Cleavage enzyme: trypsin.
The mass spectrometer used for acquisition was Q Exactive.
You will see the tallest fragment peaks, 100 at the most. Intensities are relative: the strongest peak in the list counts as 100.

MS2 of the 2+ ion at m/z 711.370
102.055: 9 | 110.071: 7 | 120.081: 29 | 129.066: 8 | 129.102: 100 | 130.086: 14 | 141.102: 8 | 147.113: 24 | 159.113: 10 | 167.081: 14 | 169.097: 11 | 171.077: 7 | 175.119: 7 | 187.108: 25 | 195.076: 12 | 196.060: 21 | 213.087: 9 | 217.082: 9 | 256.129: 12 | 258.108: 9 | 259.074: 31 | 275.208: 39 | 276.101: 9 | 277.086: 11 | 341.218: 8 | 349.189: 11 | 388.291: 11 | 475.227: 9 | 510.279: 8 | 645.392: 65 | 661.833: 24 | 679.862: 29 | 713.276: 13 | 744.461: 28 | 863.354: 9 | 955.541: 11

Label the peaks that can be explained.
- y1-H2O, 129.102
- y6, 645.392
- y2, 275.208
- int(EM(ox)-H2O), 259.074
- y7, 744.461
- b2, 187.108
- y12²⁺, 661.833
- y1, 147.113
- y1-NH3, 130.086
- b3-H2O, 256.129
- b2-H2O, 169.097
- int(EM(ox)), 277.086
- y3, 388.291
- a2, 159.113
- imm(E), 102.055
- int(SE), 217.082
- int(M(ox)Q), 276.101
- int(GAE), 258.108
- int(GA), 129.066
- y9²⁺, 510.279

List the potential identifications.
1) VSSEM(ox)QVGAEIKK (prob. 0.99)

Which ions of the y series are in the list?
y1, y2, y3, y6, y7, y9 and y12.

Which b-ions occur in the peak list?
b2.